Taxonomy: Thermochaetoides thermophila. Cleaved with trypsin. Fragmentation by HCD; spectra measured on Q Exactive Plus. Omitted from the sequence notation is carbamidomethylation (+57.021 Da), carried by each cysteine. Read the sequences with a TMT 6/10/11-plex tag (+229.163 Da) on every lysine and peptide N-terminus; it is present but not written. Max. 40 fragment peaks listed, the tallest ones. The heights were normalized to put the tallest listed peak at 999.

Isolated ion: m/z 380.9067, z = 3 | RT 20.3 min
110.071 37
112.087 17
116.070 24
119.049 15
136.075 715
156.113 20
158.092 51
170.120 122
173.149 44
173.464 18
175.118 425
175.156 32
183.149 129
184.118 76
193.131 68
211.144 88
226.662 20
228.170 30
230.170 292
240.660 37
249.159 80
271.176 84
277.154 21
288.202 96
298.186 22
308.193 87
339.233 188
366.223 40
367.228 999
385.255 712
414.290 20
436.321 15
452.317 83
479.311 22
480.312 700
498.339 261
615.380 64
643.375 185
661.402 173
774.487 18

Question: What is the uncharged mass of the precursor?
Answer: Taking the proton mass 1.00728 off the m/z and then multiplying by 3 gives 1139.698 Da.

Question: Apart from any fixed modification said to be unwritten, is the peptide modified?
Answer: No reportable modification.

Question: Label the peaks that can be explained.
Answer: 175.118 y1 +R, 288.202 y2 +L, 385.255 y3 +P, 193.131 y3++, 498.339 y4 +L, 661.402 y5 +Y, 774.487 y6 +L, 367.228 b1 +H, 184.118 b1++, 480.312 b2 +L, 240.660 b2++, 643.375 b3 +Y, 158.092 y1-NH3, 271.176 y2-NH3, 339.233 a1, 452.317 a2, 615.380 a3, 183.149 int. LP-CO, 211.144 int. LP, 249.159 int. LY-CO, 277.154 int. LY, 110.071 imm(H), 112.087 imm(R-NH3), 136.075 imm(Y), 230.170 tag ion

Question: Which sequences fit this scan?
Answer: HLYLPLR - confident

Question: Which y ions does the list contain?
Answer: y1, y2, y3, y4, y5 and y6.

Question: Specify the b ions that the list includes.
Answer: b1, b2 and b3.

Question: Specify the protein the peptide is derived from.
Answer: Large ribosomal subunit protein uL4m (CTHT_0028910, G0S7V1, Chaetomium thermophilum), residues 93 to 99.

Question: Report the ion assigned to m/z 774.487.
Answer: The peak at m/z 774.487 is the ion y6, which here means the last 6 residues (LYLPLR), charge 1+.